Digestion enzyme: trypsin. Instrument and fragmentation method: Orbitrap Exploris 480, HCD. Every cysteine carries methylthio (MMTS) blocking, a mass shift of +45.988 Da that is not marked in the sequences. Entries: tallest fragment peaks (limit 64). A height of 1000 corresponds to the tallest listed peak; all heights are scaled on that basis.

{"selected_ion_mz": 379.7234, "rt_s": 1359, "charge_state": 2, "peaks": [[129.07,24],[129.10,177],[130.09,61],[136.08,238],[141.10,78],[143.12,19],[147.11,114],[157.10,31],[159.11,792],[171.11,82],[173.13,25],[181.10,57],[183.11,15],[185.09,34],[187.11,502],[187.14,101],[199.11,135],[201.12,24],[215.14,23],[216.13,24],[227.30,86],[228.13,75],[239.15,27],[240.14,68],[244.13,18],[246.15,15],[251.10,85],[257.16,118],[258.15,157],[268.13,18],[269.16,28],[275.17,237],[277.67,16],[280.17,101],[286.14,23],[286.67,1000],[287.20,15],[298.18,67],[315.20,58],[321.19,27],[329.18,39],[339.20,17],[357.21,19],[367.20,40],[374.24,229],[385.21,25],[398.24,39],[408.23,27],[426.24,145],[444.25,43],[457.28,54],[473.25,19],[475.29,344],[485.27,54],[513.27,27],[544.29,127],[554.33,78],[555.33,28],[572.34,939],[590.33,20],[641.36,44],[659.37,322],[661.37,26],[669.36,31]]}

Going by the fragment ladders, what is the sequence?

Precursor (2+) at m/z 379.7234: neutral mass 757.432 Da.

In the y series, reading runs from the C-terminus and begins at water plus a proton (19.018):
y1 147.11: +128.09 = K
y2 275.17: +128.06 = Q
y3 374.24: +99.07 = V
y4 475.29: +101.05 = T
y5 572.34: +97.05 = P
y6 659.37: +87.03 = S
Interval from the last y ion to the full peptide (MH+): 99.07 = V

b series | from N-terminus | start H+ (1.007):
b2 187.11: +186.10 = a gap (could be S + V, in either order)
b4 385.21: +198.10 = a gap (could be P + T, in either order)
Step from the last b ion to MH+ less water: 355.22 = a gap of unknown composition

This spectrum was matched to VSPTVQK, which has a computed mass of 757.433 Da.

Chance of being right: 99%
Ion assignments:
mz,ion
147.11,y(1) +K
275.17,y(2) +Q
374.24,y(3) +V
475.29,y(4) +T
572.34,y(5) +P
286.67,y(5) 2+
659.37,y(6) +S
187.11,b(2) +VS
385.21,b(4) +PT
129.10,y(1)-H2O
130.09,y(1)-NH3
257.16,y(2)-H2O
258.15,y(2)-NH3
357.21,y(3)-NH3
457.28,y(4)-H2O
554.33,y(5)-H2O
277.67,y(5)-H2O 2+
641.36,y(6)-H2O
321.19,y(6)-H2O 2+
367.20,b(4)-H2O
159.11,a(2)
157.10,internal SP-CO
171.11,internal PT-CO
173.13,internal TV-CO
181.10,internal PT-H2O
183.11,internal TV-H2O
185.09,internal SP
199.11,internal PT
201.12,internal TV
228.13,internal VQ
268.13,internal SPT-H2O
280.17,internal PTV-H2O
286.14,internal SPT
298.18,internal PTV
329.18,internal TVQ
426.24,internal PTVQ